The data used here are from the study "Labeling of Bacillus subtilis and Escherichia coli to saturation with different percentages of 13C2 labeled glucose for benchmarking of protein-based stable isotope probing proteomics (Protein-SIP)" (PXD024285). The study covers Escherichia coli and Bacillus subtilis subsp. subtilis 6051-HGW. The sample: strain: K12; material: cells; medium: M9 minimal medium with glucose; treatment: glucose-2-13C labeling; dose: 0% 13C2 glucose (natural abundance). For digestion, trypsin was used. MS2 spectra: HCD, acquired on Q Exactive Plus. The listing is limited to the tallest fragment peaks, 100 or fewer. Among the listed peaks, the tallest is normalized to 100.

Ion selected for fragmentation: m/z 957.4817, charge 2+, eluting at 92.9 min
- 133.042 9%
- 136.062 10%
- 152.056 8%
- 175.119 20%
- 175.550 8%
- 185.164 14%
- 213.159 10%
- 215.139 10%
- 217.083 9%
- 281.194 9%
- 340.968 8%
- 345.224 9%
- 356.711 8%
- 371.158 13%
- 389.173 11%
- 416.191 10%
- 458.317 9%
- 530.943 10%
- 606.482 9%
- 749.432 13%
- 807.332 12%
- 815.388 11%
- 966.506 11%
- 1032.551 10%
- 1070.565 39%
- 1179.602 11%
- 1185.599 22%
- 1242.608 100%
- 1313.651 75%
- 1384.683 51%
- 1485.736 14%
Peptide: VIDTTAAGDSFSAGYLAVR - 99%
Formula: C84H132N22O29
Calculated mass: 1912.9531 Da
Precursor error: -2.2 ppm
Matched intensity: 70%
Neutral mass: 1912.949 Da
Peak identities: 175.119: y1+, 185.164: a2+, 213.159: b2+, 217.083: int(DT), 345.224: y3+, 458.317: y4+, 749.432: y7+, 966.506: y9-NH3+, 1070.565: y10+, 1185.599: y11+, 1242.608: y12+, 1313.651: y13+, 1384.683: y14+, 1485.736: y15+